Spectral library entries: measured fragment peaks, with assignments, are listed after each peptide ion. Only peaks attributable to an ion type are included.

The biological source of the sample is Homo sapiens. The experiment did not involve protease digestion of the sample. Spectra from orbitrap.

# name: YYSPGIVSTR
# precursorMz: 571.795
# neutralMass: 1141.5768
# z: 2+
Peak m/z,norm. int.,Ion
136.076,1.00,imm Y
155.082,0.07,internal PG
157.097,0.05,internal SP-CO
175.119,0.11,y1
185.092,0.07,internal SP
189.087,0.05,internal ST
242.114,0.04,internal SPG
251.103,0.03,internal YS
268.166,0.06,internal PGI
299.139,0.49,a2
327.134,0.12,b2
363.199,0.07,y3
367.234,0.02,internal PGIV
462.267,0.17,y4
575.350,0.08,y5
632.372,0.33,y6
712.400,0.05,y7-NH3
729.425,0.76,y7
816.457,0.59,y8
961.510,0.03,y9-H2O
979.521,0.09,y9
P(correct): 0.99

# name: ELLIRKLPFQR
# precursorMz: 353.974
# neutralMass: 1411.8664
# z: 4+
Peak m/z,norm. int.,Ion
112.087,0.03,imm R-NH3
120.081,0.25,imm F
158.093,0.04,y1-NH3
175.119,0.17,y1
215.139,0.03,a2
217.134,0.06,internal PF-CO
245.129,0.03,internal PF
265.641,0.04,y4-NH3++
276.134,0.03,internal FQ
285.203,0.07,internal RK
286.151,0.18,y2-NH3
303.178,0.29,y2
373.187,0.03,internal PFQ
383.276,0.03,internal LIR
398.287,0.16,internal IRK
433.220,0.04,y3-NH3
450.246,0.47,y3
464.278,0.03,y7-NH3++
511.371,0.27,internal LIRK
520.823,0.04,y8-NH3++
530.272,0.09,y4-NH3
547.299,1.00,y4
577.364,0.04,y9-NH3++
660.383,0.03,y5
735.488,0.10,b6-H2O
788.478,0.04,y6
848.573,0.17,b7-H2O
944.577,0.08,y7
1057.662,0.37,y8
1170.744,0.31,y9
P(correct): 0.99